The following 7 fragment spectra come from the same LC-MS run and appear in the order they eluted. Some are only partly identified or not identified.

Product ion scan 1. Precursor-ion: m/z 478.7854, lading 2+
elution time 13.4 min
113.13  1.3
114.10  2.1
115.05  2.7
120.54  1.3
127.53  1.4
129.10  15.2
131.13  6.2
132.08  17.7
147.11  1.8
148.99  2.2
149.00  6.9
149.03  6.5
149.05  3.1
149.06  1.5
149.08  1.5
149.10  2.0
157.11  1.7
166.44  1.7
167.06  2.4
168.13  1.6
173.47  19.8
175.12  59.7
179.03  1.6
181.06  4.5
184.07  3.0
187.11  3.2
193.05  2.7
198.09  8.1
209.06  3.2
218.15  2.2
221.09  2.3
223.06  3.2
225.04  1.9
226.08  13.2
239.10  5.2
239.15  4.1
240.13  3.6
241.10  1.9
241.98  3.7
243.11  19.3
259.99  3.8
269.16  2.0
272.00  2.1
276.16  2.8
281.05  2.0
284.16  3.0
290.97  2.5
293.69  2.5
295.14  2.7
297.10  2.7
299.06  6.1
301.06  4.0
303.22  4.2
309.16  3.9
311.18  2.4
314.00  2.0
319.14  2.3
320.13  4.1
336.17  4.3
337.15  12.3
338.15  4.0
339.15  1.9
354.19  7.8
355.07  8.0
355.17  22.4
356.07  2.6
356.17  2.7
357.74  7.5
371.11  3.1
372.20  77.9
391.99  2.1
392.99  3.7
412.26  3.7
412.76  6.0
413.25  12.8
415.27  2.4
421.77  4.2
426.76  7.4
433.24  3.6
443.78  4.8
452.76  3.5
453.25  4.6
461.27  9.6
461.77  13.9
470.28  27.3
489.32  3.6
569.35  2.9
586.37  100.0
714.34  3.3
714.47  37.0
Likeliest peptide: NQKPK[Carboxymethyl]KR
How sure: 0.70
Observed mass: 955.556 Da
Peak identities: {"175.12": "y(1) +R", "303.22": "y(2) +K", "489.32": "y(3) +K[Carboxymethyl]", "586.37": "y(4) +P", "293.69": "y(4)++", "714.47": "y(5) +K", "357.74": "y(5)++", "421.77": "y(6)++ +Q", "243.11": "b(2) +NQ", "157.11": "y(1)-H2O", "569.35": "y(4)-NH3", "413.25": "y(6)-NH3++", "226.08": "b(2)-NH3", "470.28": "precursor-NH3++", "412.26": "internal KPK[Carboxymethyl]"}

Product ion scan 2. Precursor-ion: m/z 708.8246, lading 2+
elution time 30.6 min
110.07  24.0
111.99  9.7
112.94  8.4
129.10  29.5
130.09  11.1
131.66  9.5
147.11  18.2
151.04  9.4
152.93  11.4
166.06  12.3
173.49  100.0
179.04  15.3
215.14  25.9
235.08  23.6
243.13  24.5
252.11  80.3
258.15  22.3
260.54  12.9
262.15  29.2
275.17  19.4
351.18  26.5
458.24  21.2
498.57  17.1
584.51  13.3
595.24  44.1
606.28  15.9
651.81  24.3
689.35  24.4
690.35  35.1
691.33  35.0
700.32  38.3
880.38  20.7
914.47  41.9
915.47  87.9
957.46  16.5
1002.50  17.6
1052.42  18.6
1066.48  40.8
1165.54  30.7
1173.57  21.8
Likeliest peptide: NHVK[Carboxymethyl]C[Carboxymethyl]ISEDQK
How sure: 0.75
Observed mass: 1415.635 Da
Peak identities: {"147.11": "y(1) +K", "275.17": "y(2) +Q", "606.28": "y(5) +SED", "880.38": "y(7) +C[Carboxymethyl]I", "1066.48": "y(8) +K[Carboxymethyl]", "1165.54": "y(9) +V", "651.81": "y(10)++ +H", "252.11": "b(2) +NH", "351.18": "b(3) +V", "129.10": "y(1)-H2O", "130.09": "y(1)-NH3", "258.15": "y(2)-NH3", "235.08": "b(2)-NH3", "700.32": "precursor-NH3++", "110.07": "H immonium"}

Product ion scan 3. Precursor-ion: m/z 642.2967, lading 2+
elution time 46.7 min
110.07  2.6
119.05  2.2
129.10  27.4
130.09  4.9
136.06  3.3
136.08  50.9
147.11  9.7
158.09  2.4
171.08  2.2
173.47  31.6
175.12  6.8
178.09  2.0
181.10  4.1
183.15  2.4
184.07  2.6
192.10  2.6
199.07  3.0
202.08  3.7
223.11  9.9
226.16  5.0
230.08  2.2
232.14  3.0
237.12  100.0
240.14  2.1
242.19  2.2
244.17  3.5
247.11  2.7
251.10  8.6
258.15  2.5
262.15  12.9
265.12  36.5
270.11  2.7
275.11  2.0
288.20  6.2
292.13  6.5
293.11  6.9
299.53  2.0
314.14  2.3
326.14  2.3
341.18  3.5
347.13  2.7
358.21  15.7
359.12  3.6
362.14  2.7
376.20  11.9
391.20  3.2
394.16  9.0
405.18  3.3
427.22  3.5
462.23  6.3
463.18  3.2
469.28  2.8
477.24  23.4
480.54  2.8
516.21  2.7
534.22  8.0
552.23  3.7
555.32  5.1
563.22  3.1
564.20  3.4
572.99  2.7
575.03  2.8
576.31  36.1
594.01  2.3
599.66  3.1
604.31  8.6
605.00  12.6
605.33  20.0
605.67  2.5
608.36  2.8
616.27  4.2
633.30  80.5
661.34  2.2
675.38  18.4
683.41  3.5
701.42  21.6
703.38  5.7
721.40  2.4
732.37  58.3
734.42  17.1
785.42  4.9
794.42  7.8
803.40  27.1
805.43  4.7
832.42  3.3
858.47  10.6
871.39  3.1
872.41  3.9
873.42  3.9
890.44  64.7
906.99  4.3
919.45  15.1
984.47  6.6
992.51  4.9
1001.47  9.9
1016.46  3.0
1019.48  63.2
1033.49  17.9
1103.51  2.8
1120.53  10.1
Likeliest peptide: YSNS[Formyl]EVVTGSGR
How sure: 0.45
Observed mass: 1282.579 Da
Peak identities: {"175.12": "y(1) +R", "232.14": "y(2) +G", "376.20": "y(4) +GS", "477.24": "y(5) +T", "576.31": "y(6) +V", "675.38": "y(7) +V", "919.45": "y(9) +S[Formyl]E", "1033.49": "y(10) +N", "1120.53": "y(11) +S", "251.10": "b(2) +YS", "158.09": "y(1)-NH3", "1016.46": "y(10)-NH3", "1103.51": "y(11)-NH3", "347.13": "b(3)-H2O", "223.11": "a(2)", "633.30": "precursor-H2O++", "184.07": "internal GSG-H2O", "202.08": "internal GSG", "240.14": "internal VTG-H2O", "258.15": "internal VTG", "359.12": "internal NS[Formyl]E", "136.08": "Y immonium"}

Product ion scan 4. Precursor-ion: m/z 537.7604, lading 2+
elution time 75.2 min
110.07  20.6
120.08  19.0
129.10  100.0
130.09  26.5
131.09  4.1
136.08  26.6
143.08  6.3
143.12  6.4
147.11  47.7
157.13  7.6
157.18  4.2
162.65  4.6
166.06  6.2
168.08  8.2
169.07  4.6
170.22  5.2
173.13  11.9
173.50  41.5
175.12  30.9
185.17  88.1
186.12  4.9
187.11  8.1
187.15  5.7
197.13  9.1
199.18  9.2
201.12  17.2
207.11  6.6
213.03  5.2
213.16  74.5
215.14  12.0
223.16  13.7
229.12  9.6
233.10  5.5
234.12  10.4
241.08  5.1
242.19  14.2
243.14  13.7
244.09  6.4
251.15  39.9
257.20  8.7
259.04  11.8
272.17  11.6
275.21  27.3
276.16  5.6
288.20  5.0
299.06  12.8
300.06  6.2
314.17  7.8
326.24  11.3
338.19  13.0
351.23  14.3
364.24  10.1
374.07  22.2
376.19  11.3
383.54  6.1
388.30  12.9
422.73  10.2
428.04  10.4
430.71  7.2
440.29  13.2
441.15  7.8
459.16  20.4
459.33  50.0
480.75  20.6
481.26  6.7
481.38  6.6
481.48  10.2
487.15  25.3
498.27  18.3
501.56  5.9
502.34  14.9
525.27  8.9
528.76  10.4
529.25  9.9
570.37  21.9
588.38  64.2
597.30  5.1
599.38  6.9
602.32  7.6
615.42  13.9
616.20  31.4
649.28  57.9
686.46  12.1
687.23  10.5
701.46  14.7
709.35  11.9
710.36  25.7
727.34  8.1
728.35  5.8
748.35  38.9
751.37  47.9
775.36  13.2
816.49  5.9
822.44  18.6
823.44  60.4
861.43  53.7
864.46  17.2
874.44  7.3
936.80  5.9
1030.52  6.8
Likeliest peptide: C[Carboxymethyl]D[Dehydrated]DLEALKK
How sure: 0.90
Error: -0.1 ppm
Explained intensity: 31%
Observed mass: 1073.506 Da
Order not fixed by the main ion series: C1-D2
Peak identities: {"147.11": "y(1) +K", "275.21": "y(2) +K", "388.30": "y(3) +L", "459.33": "y(4) +A", "588.38": "y(5) +E", "701.46": "y(6) +L", "351.23": "y(6)++", "816.49": "y(7) +D", "259.04": "b(2) +C[Carboxymethyl]D[Dehydrated]", "374.07": "b(3) +D", "487.15": "b(4) +L", "616.20": "b(5) +E", "687.23": "b(6) +A", "129.10": "y(1)-H2O", "130.09": "y(1)-NH3", "257.20": "y(2)-H2O", "570.37": "y(5)-H2O", "459.16": "a(4)", "528.76": "precursor-H2O++", "529.25": "precursor-NH3++", "314.17": "internal LEA", "131.09": "y(1)-NH3 isotope"}

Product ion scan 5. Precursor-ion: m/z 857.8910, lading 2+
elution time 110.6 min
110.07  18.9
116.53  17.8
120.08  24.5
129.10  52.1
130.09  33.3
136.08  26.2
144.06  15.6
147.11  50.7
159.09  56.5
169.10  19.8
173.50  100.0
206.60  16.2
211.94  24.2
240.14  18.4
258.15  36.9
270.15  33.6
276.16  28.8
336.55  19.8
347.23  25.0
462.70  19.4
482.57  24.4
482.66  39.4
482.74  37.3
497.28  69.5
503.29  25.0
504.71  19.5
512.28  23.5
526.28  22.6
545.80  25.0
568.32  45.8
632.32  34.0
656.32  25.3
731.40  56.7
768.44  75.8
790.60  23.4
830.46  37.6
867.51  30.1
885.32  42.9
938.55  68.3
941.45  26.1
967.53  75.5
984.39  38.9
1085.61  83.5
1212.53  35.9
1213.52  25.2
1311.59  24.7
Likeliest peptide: [Formyl]-GC[Carboxymethyl]WDSIHVVEVQEK
How sure: 0.55
Lower-ranked matches: GC[Carboxymethyl]WDS[Formyl]IHVVEVQEK (confidence 0.25)
Too few site-determining ions to place the modification firmly.
Observed mass: 1713.767 Da
Peak identities for the leading candidate: {"147.11": "y(1) +K", "276.16": "y(2) +E", "503.29": "y(4) +VQ", "632.32": "y(5) +E", "731.40": "y(6) +V", "830.46": "y(7) +V", "967.53": "y(8) +H", "885.32": "b(7)", "984.39": "b(8) +V", "1311.59": "b(11) +VEV", "129.10": "y(1)-H2O", "130.09": "y(1)-NH3", "258.15": "y(2)-H2O", "110.07": "H immonium", "159.09": "W immonium"}

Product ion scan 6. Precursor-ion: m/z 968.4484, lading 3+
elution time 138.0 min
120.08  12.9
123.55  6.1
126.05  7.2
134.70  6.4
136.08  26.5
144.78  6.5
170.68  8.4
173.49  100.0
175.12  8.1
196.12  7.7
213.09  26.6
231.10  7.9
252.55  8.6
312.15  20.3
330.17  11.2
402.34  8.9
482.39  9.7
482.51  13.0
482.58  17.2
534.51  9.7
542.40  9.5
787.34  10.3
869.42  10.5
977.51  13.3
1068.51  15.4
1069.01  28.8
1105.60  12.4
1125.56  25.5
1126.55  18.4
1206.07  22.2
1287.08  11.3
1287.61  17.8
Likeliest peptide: ETVYC[Carboxymethyl]LNDDDETEVLKEDIIQGFR at M+1
How sure: 0.90
Explained intensity: 38%
Observed mass: 2902.323 Da (M+1 peak)
Order not fixed by the main ion series: E1-T2, Y4-L6, N7-L15, E17-F23
Peak identities: {"175.12": "y(1) +R", "977.51": "y(8)", "1105.60": "y(9) +K", "1068.51": "y(18)++", "1287.08": "y(21)++ +YC[Carboxymethyl]L", "231.10": "b(2) +ET", "330.17": "b(3) +V", "213.09": "b(2)-H2O", "312.15": "b(3)-H2O", "120.08": "F immonium", "136.08": "Y immonium", "1069.01": "y(18)++ isotope"}

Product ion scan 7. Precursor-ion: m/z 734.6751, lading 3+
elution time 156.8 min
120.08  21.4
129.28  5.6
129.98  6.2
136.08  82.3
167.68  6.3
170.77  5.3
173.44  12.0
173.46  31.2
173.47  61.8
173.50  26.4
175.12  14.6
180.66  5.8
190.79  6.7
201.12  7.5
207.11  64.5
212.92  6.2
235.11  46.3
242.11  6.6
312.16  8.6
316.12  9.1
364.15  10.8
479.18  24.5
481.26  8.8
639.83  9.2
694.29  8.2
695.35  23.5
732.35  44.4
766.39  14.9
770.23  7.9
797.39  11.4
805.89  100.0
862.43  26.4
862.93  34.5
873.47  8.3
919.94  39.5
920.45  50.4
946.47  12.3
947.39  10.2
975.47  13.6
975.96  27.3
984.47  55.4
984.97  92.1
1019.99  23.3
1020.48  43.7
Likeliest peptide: YAEDIFGELFTQANTFASR with a sodium ion in place of a proton (+21.982 Da) (unlocalised)
How sure: 0.90
Observed mass: 2201.003 Da
Peak identities: {"175.12": "y(1) +R", "695.35": "y(6)", "766.39": "y(7) +A", "732.35": "y(13)++", "805.89": "y(14)++ +F", "862.43": "y(15)++ +I", "919.94": "y(16)++ +D", "984.47": "y(17)++ +E", "1019.99": "y(18)++ +A", "235.11": "b(2) +YA", "364.15": "b(3) +E", "479.18": "b(4) +D", "947.39": "b(8)", "797.39": "y(14)-NH3++", "975.47": "y(17)-H2O++", "975.96": "y(17)-NH3++", "207.11": "a(2)", "316.12": "internal AED", "120.08": "F immonium", "136.08": "Y immonium", "862.93": "y(15)++ isotope", "920.45": "y(16)++ isotope", "984.97": "y(17)++ isotope", "1020.48": "y(18)++ isotope"}

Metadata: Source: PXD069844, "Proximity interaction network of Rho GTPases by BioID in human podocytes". Sample source (organism): Homo sapiens. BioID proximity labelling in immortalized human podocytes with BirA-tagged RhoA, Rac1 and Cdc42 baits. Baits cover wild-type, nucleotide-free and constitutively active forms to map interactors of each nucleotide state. Experimental condition: material: immortalized podocytes, streptavidin pulldown; treatment: BioID bait Rac1; genotype: nucleotide-free mutant. The proteins underwent trypsin digestion. The instrument used was Orbitrap Fusion.